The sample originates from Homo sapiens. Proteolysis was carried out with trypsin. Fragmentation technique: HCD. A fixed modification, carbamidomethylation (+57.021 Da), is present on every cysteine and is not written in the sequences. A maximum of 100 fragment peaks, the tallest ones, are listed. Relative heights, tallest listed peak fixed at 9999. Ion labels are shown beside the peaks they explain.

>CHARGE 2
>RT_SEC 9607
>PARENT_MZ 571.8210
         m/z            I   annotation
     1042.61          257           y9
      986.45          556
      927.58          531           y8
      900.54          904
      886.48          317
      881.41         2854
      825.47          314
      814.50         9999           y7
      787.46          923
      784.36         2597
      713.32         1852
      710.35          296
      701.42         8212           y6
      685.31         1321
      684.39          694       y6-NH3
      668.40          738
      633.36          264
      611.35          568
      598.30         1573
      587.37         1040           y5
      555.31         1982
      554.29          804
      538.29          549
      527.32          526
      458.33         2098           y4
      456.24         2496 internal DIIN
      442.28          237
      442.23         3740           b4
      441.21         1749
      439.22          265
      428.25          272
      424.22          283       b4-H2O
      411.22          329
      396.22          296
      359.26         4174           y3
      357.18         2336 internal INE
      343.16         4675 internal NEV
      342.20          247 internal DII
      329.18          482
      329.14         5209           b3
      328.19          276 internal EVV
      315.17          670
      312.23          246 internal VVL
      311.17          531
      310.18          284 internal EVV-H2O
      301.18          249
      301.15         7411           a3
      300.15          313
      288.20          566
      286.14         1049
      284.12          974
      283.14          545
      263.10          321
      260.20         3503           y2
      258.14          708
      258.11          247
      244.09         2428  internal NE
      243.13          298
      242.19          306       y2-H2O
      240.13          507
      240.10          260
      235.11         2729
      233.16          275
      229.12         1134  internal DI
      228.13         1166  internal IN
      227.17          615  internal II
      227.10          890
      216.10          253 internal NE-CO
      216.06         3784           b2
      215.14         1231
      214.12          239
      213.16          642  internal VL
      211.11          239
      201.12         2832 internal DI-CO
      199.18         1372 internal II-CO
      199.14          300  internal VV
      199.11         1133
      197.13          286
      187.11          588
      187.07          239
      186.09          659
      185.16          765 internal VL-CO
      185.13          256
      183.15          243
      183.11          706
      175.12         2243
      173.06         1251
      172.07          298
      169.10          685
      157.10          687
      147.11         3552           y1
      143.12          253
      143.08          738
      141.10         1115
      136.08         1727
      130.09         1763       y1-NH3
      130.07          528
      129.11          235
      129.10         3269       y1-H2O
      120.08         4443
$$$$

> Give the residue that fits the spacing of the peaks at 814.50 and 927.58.
For a gap of 113.08, the match is leucine or isoleucine (L/I), with residue mass 113.08.

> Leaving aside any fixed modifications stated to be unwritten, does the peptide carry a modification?
Yes, it is modified: carbamylation on the N-terminus.

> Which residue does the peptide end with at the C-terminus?
Residue: lysine (K).

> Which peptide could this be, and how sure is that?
{"(+43.01)-GDIINEVVLK": "99%"}